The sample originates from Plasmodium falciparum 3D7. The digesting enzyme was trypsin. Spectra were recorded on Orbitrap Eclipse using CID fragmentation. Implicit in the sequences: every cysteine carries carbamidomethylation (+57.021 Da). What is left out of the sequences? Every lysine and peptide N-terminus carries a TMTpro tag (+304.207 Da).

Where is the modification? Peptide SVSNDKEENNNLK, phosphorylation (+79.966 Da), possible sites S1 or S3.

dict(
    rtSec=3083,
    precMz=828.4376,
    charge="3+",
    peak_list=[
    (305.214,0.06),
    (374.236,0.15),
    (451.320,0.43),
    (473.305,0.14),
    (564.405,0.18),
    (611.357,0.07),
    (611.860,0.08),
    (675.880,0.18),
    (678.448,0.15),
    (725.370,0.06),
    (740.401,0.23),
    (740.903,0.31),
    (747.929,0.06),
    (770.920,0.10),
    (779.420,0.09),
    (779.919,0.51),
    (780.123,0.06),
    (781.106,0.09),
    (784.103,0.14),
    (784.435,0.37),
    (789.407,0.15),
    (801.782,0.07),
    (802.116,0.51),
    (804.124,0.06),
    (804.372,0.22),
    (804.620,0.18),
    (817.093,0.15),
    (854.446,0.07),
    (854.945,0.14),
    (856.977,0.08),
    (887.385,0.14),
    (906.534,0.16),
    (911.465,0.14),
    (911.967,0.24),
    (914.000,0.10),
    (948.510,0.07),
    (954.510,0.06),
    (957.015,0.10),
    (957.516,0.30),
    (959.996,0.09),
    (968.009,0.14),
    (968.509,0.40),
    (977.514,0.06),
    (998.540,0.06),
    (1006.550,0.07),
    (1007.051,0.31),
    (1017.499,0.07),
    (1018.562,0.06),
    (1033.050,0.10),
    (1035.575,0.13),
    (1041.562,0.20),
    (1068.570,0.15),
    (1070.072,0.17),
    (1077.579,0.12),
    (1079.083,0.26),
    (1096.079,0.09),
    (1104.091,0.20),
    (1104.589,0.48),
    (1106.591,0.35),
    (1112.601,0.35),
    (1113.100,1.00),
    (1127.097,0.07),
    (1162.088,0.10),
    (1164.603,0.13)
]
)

With the modification at S1, the peptide reads S(ph)VSNDKEENNNLK. When tested against y11++ at 957.015 and y12++ at 1006.550, the placement at S1 holds and the placement at S3 does not.

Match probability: 99%
Peak assignments:
intact tag 305.214
y1+ 451.320
b2-H3PO4+ 473.305
y2+ 564.405
b6-H3PO4++ 611.357
b6-H3PO4++ 13C 611.860
b7-H3PO4++ 675.880
y3+ 678.448
b8-H3PO4++ 740.401
b8-H3PO4++ 13C 740.903
b5-H3PO4+ 789.407
b10-H3PO4++ 854.446
b10-H3PO4++ 13C 854.945
b5+ 887.385
y5+ 906.534
b11-H3PO4++ 911.465
b11-H3PO4++ 13C 911.967
y11-NH3++ 948.510
y11++ 957.015
b12-H3PO4++ 968.009
y12++ 1006.550
y6+ 1035.575